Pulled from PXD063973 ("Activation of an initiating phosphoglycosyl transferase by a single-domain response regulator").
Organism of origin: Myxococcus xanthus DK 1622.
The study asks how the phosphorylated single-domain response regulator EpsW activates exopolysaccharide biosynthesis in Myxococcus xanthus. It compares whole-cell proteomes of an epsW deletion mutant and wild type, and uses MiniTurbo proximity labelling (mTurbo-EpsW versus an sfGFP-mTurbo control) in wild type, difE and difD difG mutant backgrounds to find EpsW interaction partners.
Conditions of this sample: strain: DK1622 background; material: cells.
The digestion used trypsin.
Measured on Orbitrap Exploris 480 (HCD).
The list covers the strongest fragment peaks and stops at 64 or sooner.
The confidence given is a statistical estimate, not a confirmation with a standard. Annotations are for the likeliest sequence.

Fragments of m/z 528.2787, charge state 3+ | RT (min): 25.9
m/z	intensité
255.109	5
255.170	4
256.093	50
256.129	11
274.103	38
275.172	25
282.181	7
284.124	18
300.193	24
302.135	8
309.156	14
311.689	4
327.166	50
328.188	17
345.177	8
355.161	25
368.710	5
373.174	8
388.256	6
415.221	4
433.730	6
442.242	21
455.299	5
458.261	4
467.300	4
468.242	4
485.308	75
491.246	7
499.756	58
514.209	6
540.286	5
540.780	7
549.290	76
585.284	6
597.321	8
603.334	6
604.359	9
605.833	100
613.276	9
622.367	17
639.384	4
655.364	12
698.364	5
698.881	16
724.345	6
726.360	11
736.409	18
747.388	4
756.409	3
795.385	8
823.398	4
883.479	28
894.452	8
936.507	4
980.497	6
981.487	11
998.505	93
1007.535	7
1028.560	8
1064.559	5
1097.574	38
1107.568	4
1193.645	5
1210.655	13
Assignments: 275.172 is y3 +AGK | 388.256 is y4 +L | 485.308 is y5 +P | 622.367 is y6 +H | 311.689 is y6²⁺ | 736.409 is y7 +N | 368.710 is y7²⁺ | 883.479 is y8 +F | 442.242 is y8²⁺ | 998.505 is y9 +D | 499.756 is y9²⁺ | 1097.574 is y10 +V | 549.290 is y10²⁺ | 1210.655 is y11 +L | 605.833 is y11²⁺ | 655.364 is y12²⁺ +V | 698.881 is y13²⁺ +S | 274.103 is b3 +ADS | 373.174 is b4 +V | 433.730 is y8-NH3²⁺ | 980.497 is y9-H2O | 981.487 is y9-NH3 | 491.246 is y9-NH3²⁺ | 540.286 is y10-H2O²⁺ | 540.780 is y10-NH3²⁺ | 597.321 is y11-NH3²⁺ | 747.388 is y14-H2O²⁺ | 256.093 is b3-H2O | 355.161 is b4-H2O | 468.242 is b5-H2O | 345.177 is a4 | 282.181 is int. PLA | 284.124 is int. DSV-H2O | 300.193 is int. SVL | 302.135 is int. DSV | 328.188 is int. LVD | 415.221 is int. DSVL
Potential peptides: {"ADSVLVDFNHPLAGK": "very high, 99%"}
Modified residues: none
Calculated mass: 1581.8151 Da
Explained intensity: 80%
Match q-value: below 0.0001
Measured neutral mass: 1581.814 Da
Order taken from the database: A1-D2, A13-K15